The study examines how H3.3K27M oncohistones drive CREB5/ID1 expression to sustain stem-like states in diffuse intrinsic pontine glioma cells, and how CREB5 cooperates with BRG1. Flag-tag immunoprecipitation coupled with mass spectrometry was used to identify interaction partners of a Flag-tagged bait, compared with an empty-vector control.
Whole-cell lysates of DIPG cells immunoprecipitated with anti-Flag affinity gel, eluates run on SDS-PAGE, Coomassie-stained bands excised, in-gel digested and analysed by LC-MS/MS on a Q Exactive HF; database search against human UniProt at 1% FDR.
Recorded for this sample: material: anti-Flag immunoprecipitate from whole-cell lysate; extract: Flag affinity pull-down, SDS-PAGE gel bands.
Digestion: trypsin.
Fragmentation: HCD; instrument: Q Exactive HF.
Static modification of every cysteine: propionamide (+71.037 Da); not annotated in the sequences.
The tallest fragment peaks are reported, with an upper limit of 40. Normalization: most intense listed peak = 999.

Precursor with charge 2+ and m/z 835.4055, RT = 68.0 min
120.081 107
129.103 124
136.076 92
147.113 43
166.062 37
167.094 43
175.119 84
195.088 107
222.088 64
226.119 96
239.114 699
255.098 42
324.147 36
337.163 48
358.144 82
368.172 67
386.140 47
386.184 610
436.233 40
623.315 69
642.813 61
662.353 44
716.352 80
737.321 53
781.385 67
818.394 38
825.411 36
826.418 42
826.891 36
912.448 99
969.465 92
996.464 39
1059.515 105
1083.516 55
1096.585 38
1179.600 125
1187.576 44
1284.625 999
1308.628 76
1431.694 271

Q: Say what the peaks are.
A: y(11) 1284.625 | b(2) 239.114 | b(3) 386.184 | y(12) 1431.694 | Imm-F 120.081 | y(9) 1059.515 | y(8) 912.448 | int PQ 226.119 | Imm-Y 136.076 | y(12)^2+ 716.352 | b(3)-H2O 368.172 | y(11)^2+ 642.813 | y(10) 1187.576 | y(6) 662.353 | precursor-NH3^2+ 826.891 | y(7) 825.411

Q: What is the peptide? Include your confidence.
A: THFPQFSYSASIRE
Certainty: almost certain

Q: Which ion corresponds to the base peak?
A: Ion y(11) is the peak at m/z 1284.625: the last 11 residues (PQFSYSASIRE), charge 1+.

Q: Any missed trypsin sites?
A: It contains 1, located after R13.

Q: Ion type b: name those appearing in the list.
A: b2 and b3.